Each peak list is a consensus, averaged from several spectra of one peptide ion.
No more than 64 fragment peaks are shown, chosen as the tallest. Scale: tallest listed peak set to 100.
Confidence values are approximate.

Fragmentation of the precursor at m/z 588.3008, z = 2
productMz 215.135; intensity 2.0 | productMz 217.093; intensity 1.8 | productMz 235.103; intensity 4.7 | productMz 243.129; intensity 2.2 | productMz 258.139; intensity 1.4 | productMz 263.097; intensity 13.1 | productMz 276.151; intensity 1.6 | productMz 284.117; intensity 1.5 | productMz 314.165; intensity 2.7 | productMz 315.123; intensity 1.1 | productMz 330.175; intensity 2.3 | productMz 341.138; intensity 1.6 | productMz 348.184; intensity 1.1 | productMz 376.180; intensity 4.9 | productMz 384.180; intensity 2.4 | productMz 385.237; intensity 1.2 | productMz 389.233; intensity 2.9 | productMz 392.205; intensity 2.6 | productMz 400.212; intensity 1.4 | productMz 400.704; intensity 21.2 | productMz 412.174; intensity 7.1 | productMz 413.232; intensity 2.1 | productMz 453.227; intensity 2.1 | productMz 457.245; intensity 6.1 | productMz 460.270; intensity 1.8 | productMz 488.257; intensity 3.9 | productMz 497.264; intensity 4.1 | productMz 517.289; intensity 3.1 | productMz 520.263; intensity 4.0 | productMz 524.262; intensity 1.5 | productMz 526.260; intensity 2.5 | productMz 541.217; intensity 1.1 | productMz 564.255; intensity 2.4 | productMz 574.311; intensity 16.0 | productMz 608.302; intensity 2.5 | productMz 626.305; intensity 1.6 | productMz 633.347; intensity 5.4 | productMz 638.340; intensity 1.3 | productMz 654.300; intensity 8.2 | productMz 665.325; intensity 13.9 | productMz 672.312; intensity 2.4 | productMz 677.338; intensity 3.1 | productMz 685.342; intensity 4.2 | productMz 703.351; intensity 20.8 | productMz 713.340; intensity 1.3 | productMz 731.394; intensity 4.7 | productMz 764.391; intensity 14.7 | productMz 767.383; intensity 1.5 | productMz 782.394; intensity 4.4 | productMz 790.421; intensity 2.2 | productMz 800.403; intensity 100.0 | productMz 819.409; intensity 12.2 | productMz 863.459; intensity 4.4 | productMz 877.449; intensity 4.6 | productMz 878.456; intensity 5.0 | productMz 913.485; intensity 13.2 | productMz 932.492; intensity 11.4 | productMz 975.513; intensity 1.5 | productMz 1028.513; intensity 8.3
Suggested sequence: FDLPEGGAIEK, confident, 99%
PTMs: none | Molecular formula: C53H82N12O18 | Calculated mass: 1174.5870 Da | Matched intensity: 64% | Cleavages seen: 9 of 10 | Residues whose order the peaks leave open: E10-K11
Assignments:
IE-CO internal 215.135
a2 235.103
IE internal 243.129
y2-H2O 258.139
b2 263.097
y2 276.151
PEG internal 284.117
AIE internal 314.165
EGGA internal 315.123
PEGG internal 341.138
a3 348.184
b3 376.180
y3 389.233
y8++ 400.704
PEGGA internal 412.174
y9++ 457.245
y4 460.270
y5 517.289
y6 574.311
y7-H2O 685.342
y7 703.351
y8-H2O 782.394
y8 800.403
y9 913.485
y10 1028.513

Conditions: Species sampled: Zea mays. The method of fragmentation was CID.